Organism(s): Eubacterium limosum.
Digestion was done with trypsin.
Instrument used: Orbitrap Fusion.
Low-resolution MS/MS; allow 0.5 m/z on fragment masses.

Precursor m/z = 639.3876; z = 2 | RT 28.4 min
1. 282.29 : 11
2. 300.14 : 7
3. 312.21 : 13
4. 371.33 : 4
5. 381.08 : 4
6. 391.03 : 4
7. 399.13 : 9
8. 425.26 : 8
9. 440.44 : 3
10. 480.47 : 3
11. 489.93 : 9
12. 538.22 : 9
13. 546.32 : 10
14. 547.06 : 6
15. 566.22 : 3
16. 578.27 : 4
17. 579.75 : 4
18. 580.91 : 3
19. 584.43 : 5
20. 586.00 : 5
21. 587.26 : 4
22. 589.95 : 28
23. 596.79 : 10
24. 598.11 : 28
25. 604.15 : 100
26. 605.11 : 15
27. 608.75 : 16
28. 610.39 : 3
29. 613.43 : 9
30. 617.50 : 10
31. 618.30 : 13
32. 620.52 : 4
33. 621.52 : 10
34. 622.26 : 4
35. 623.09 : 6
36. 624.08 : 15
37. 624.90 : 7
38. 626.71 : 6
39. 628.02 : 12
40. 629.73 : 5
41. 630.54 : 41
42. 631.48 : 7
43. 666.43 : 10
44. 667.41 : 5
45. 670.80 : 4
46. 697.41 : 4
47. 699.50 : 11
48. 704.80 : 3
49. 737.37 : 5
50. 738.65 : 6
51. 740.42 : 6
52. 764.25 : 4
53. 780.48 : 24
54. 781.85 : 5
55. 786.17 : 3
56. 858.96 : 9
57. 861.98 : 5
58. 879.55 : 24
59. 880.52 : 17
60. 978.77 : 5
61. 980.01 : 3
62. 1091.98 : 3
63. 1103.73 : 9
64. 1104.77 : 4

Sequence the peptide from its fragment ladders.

Charge 2+ and m/z 639.3876 put the neutral mass of the precursor at 1276.761 Da.

The y series goes from the C-terminus, and its starting value is water plus a proton (19.018):
y2 312.21: +293.19 = a gap that fits H + R (order open)
y3 425.26: +113.05 = L/I
y4 538.22: +112.96 = L/I
y5 666.43: +128.21 = K/Q
y6 780.48: +114.05 = N
y7 879.55: +99.07 = V
Mass difference, last y ion to MH+: 398.22 = a stretch of undetermined residues

The b series is read from the N-terminus and starts from a proton (1.007):
b? 300.14: +299.13 = a gap that fits L/I + W (order open)
b? 399.13: +98.99 = V
b? 740.42: +341.29 = a stretch of undetermined residues
b? 1103.73: +363.31 = a stretch of undetermined residues
From the last b ion to the whole peptide (MH+ - H2O): 156.03 = R

The complement of y 312.21 lies 137.16 from b 1103.73: H

From these steps alone: <299.13>VVN(K/Q)LLHR. Leu and Ile weigh the same, so both are written L.

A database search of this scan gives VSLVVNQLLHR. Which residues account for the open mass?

The gap of 299.13 is VSL, calculated 299.185.
Whole peptide: calculated 1276.762 Da, measured 1276.761.

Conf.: 0.99
Peak identities: 282.29 [b3-H2O+], 300.14 [b3+], 312.21 [y2+], 371.33 [a4+], 399.13 [b4+], 425.26 [y3+], 440.44 [y7++], 480.47 [b5-H2O+], 489.93 [y8++], 538.22 [y4+], 546.32 [y9++], 584.43 [a6+], 589.95 [y10++], 630.54 [p-H2O++], 666.43 [y5+], 667.41 [y5+ M+1], 740.42 [b7+], 780.48 [y6+], 879.55 [y7+], 880.52 [y7+ M+1], 1103.73 [b10+], 1104.77 [b10+ M+1]